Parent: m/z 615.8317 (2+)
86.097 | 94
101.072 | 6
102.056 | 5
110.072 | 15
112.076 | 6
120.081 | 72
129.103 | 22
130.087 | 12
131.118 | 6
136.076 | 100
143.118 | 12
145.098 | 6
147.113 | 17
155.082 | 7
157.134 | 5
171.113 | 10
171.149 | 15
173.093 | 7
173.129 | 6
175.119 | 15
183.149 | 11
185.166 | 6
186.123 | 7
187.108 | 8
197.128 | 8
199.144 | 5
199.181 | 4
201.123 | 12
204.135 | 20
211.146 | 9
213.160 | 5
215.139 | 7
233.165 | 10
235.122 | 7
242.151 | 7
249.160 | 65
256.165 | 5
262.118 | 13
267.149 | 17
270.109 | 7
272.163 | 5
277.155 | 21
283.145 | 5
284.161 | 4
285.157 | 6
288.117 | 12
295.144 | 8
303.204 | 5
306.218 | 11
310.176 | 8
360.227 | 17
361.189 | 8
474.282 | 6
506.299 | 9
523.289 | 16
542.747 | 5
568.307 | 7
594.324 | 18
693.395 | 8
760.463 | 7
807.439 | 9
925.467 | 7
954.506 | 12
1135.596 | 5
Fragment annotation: 147.113 (y1) | 204.135 (y2) | 303.204 (y3) | 360.227 (y4) | 523.289 (y5) | 594.324 (y6) | 693.395 (y7) | 807.439 (y8) | 954.506 (y9) | 277.155 (b2) | 129.103 (y1-H2O) | 130.087 (y1-NH3) | 186.123 (y2-H2O) | 187.108 (y2-NH3) | 249.160 (a2) | 143.118 (internal-VA-CO) | 171.113 (internal-VA) | 262.118 (internal-FN) | 285.157 (internal-NVA) | 361.189 (internal-FNV) | 86.097 (immonium L/I) | 120.081 (immonium F) | 136.076 (immonium Y)
Peptide: YLFNVAYGVGK
Match confidence: confident
Theoretical neutral mass: 1229.6445 Da
Mass error: +3.6 ppm
Share of listed intensity explained: 64%
Protein match: Dehydrogenase/reductase SDR family member 1 (dhs-9, Q9N538)
Position in protein: 165-175
Order taken from the database: Y1-L2

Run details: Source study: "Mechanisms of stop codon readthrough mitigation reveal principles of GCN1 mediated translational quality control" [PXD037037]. The study covers Caenorhabditis elegans and Homo sapiens. The digesting enzyme was trypsin. Run on Q Exactive HF, fragmented with HCD.